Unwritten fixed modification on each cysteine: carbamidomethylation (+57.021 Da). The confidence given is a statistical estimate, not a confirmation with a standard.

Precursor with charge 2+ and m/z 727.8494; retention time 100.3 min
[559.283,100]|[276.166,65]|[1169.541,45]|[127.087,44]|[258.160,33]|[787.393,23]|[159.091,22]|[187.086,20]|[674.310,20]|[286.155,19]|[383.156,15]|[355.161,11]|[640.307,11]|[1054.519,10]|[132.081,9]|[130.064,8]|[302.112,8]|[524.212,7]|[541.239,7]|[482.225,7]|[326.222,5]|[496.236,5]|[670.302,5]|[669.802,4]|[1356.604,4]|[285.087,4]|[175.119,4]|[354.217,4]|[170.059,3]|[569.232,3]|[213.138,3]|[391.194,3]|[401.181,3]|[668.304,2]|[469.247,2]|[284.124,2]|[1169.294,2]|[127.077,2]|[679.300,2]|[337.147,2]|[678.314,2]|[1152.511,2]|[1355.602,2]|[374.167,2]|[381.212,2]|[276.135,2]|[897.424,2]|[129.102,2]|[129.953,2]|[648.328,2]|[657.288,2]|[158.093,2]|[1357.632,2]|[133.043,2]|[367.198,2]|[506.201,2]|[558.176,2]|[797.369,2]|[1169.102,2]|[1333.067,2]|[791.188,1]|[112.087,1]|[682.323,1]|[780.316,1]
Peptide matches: {"VWDD[Dehydrated]GIIDPADTR": "probable, 85%"}
Modifications: dehydration on D4
Calculated monoisotopic mass: 1453.6838 Da
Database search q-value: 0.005
From protein: Methylcrotonoyl-CoA carboxylase beta chain, mitochondrial (MCCC2, Q9HCC0)
Position in protein: 526-538
Protein's organism: Homo sapiens
Neutral mass: 1453.684 Da
Order taken from the database: D4-I6, P9-A10
Fragment annotation:
[559.283,100] y5|[276.166,65] y2|[1169.541,45] y11|[127.087,44] ?|[258.160,33] a2|[787.393,23] y7|[159.091,22] imm. W|[187.086,20] ?|[674.310,20] y6|[286.155,19] b2|[383.156,15] int. DD[Dehydrated]GI|[355.161,11] ?|[640.307,11] a6|[1054.519,10] y10|[132.081,9] ?|[130.064,8] ?|[302.112,8] int. WD|[524.212,7] ?|[541.239,7] ?|[482.225,7] ?|[326.222,5] ?|[496.236,5] ?|[670.302,5] y12-NH3++ isotope|[669.802,4] y12-NH3++|[1356.604,4] ?|[285.087,4] ?|[175.119,4] y1|[354.217,4] ?|[170.059,3] ?|[569.232,3] ?|[213.138,3] ?|[391.194,3] y3|[401.181,3] b3|[668.304,2] b6|[469.247,2] ?|[284.124,2] int. DPA|[1169.294,2] ?|[127.077,2] ?|[679.300,2] ?|[337.147,2] ?|[678.314,2] y12++|[1152.511,2] y11-NH3|[1355.602,2] ?|[374.167,2] y3-NH3|[381.212,2] int. D[Dehydrated]GII|[276.135,2] ?|[897.424,2] ?|[129.102,2] ?|[129.953,2] ?|[648.328,2] ?|[657.288,2] y6-NH3|[158.093,2] y1-NH3|[1357.632,2] ?|[133.043,2] ?|[367.198,2] ?|[506.201,2] ?|[558.176,2] ?|[797.369,2] ?|[1169.102,2] ?|[1333.067,2] ?|[791.188,1] ?|[112.087,1] imm. R-NH3|[682.323,1] ?|[780.316,1] ?

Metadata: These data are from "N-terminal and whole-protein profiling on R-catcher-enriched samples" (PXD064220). Organism(s): Homo sapiens. Sample details: material: cell line lysate, R-catcher-enriched proteins; treatment: R-catcher pull-down (N-terminal arginylation binder); extract: whole-protein tryptic digest, high-pH RPLC fractionated; fraction: high-pH fraction 06. The digestion used trypsin. The instrument in this experiment was Q Exactive; ions were fragmented by HCD.